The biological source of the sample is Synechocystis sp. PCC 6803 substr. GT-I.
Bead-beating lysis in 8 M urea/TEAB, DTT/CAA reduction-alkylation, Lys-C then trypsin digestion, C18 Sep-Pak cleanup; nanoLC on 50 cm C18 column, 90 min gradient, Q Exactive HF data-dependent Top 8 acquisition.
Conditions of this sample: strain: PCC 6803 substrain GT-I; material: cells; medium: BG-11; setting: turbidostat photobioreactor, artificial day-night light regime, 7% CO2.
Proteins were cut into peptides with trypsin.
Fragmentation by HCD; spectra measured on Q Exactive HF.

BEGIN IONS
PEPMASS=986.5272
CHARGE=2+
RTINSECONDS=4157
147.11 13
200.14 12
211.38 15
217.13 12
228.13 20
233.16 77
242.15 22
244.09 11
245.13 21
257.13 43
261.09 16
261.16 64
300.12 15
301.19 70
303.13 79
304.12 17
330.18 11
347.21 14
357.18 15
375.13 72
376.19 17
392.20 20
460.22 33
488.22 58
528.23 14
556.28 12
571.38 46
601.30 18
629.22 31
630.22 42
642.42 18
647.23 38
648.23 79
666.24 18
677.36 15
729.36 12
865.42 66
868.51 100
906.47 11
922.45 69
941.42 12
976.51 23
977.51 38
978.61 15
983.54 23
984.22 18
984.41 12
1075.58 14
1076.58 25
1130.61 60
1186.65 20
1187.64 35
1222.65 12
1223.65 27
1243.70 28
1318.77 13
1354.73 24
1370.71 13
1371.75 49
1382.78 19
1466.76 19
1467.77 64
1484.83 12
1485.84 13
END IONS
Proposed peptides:
1. MENLIQIFDPEAPLTIK: confident
Modifications: none
Monoisotopic mass: 1971.0387 Da
Share of listed intensity explained: 35%
Bond coverage: 11 of 16
Protein: Trigger factor (tig, Q55511)
Position in protein: 97-113
Taxon: Synechocystis sp.
Order taken from the database: M1-E2, P10-E11, P13-I16
Ion assignments:
868.51  y8
375.13  b3
1130.61  y10
488.22  b4
1371.75  y12
571.38  y5
977.51  precursor-18^2
460.22  a4
1243.70  y11
1354.73  y12-17
983.54  y9
601.30  b5
642.42  y6
376.19  IFD internal
261.09  b2
357.18  ENL internal
1485.84  y13+i
147.11  y1
1484.83  y13
729.36  b6